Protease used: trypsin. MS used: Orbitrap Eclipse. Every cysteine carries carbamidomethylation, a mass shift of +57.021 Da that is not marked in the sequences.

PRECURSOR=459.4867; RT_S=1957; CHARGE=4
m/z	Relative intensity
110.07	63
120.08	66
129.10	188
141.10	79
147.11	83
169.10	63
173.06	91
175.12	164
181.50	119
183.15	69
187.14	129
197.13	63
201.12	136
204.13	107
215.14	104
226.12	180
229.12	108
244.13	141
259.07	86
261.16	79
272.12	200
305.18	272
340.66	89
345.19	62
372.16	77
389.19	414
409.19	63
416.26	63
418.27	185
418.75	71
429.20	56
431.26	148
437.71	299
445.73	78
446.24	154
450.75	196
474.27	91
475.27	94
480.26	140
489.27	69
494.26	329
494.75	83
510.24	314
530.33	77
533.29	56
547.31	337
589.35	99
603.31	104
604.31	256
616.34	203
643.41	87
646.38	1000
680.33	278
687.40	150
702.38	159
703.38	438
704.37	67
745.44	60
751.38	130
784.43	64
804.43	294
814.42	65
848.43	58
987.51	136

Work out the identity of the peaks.
175.12 → y1
409.19 → y3
510.24 → y4
680.33 → y6
751.38 → y7
848.43 → y8
244.13 → b2
340.66 → b6²⁺
389.19 → b7²⁺
437.71 → b8²⁺
987.51 → b9
494.26 → b9²⁺
345.19 → y3-CH4SO
446.24 → y4-CH4SO
616.34 → y6-CH4SO
784.43 → y8-CH4SO
226.12 → b2-H2O
429.20 → b8-NH3²⁺
110.07 → imm(H)

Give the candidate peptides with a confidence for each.
  KDHQGNPPLPAGLTM[+15.9949]SR (firm)

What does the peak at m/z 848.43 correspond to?
At m/z 848.43 the ion is y8, which denotes the last 8 residues (PAGLTMSR), charge 1+.

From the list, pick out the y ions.
y1, y3, y4, y6, y7 and y8.

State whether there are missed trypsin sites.
Missed sites: 1, after K1.

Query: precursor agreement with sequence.
A theoretical m/z of 459.4862 puts the error at +1.2 ppm.